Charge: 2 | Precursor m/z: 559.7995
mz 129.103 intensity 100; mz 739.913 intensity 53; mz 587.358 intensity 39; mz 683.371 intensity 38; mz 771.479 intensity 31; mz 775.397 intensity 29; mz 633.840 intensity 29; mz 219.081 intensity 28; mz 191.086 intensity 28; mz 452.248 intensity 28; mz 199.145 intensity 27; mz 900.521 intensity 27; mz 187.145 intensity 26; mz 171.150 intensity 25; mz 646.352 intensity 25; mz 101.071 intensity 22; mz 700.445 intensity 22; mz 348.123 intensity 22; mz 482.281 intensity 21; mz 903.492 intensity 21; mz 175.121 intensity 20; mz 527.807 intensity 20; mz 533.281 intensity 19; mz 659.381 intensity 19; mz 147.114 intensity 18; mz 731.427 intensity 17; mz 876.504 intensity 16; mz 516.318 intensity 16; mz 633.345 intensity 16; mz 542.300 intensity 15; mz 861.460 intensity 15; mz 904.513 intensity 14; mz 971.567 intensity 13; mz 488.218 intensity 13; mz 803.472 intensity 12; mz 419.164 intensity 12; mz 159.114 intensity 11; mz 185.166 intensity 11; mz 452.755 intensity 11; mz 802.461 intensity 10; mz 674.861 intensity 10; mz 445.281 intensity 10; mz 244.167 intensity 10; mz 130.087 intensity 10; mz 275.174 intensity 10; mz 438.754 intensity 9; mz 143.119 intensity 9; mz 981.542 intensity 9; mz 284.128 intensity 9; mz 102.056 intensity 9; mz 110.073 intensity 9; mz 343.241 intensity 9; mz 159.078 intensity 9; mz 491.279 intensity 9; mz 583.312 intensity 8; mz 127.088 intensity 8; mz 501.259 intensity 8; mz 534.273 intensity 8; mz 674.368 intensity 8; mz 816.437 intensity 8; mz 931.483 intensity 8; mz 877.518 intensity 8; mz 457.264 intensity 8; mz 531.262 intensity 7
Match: M[+15.9949]AEAIAAGIQK
Reliability: confident
Other contenders: none
Elemental formula: C47H83N13O16S
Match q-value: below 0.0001
Protein: Anaerobic nitric oxide reductase flavorubredoxin (DEACI_1566, A0A8S0WYQ5)
Protein positions: 266-276
Organism: Acididesulfobacillus acetoxydans
Peak annotations: {"y1-H2O": 129.103, "y6": 587.358, "y8": 771.479, "b2": 219.081, "a2": 191.086, "y9": 900.521, "imm Q": 101.071, "y7": 700.445, "b3": 348.123, "precursor-CH4SO++": 527.807, "y1": 147.114, "y5": 516.318, "y10": 971.567, "b4": 419.164, "y4": 445.281, "y1-NH3": 130.087, "y2": 275.174, "b3-CH4SO": 284.128, "imm E": 102.056}

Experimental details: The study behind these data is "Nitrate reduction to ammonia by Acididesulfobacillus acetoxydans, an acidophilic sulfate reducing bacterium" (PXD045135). Source species: Acididesulfobacillus acetoxydans. Experimental condition: strain: DSM 29876; material: cells; medium: anoxic basal medium with glycerol and yeast extract; time: mid-exponential phase; treatment: nitrate as electron acceptor (20 mM nitrate). The proteins underwent trypsin digestion. Tandem mass spectra were obtained on Orbitrap Exploris 480 by means of HCD fragmentation.